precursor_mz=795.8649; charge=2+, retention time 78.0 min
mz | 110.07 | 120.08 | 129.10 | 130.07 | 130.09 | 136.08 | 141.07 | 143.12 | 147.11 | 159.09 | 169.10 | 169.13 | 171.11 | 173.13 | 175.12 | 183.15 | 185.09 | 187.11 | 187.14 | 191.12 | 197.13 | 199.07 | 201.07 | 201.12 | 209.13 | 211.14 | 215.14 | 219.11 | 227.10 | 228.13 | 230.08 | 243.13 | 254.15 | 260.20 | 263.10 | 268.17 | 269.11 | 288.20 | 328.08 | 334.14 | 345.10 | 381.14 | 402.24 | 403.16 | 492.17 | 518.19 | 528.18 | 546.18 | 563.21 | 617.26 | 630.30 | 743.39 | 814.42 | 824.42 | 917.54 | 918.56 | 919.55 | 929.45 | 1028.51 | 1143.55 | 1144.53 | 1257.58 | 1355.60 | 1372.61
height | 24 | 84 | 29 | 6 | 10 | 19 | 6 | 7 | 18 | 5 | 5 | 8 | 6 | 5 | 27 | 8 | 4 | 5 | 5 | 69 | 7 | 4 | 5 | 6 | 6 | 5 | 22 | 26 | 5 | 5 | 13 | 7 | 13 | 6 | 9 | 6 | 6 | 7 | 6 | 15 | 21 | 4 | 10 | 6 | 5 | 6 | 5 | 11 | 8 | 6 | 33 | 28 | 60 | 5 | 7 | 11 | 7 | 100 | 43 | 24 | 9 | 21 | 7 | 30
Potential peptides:
- AFDNDVDALC[+125.0477]NLR | very high
Mods: N-ethylmaleimide on C10 | Monoisotopic mass: 1589.7144 Da | Precursor mass error: +0.5 ppm | Share of listed intensity explained: 66% | Cleavages seen: 11 of 12 | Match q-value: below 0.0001 | Residues the ladder does not order: A1-F2
Peak labels: [(120.08, "F immonium"), (175.12, "y1"), (191.12, "a2"), (219.11, "b2"), (228.13, "internal NL"), (230.08, "internal DN"), (263.10, "internal FD"), (288.20, "y2"), (334.14, "b3"), (345.10, "internal DND"), (402.24, "y3"), (492.17, "internal FDND"), (546.18, "b5-NH3"), (563.21, "b5"), (630.30, "y4"), (743.39, "y5"), (814.42, "y6"), (929.45, "y7"), (1028.51, "y8"), (1143.55, "y9"), (1257.58, "y10"), (1355.60, "y11-NH3"), (1372.61, "y11")]

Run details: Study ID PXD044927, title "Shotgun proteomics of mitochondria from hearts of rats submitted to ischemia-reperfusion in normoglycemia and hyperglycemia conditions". Sample source (organism): Rattus norvegicus. Experimental condition: material: cardiac mitochondria; treatment: ex vivo ischemia-reperfusion; medium: hyperglycemic Krebs-Henseleit buffer. Peptides were generated by digestion with trypsin. Acquisition was done on Q Exactive HF.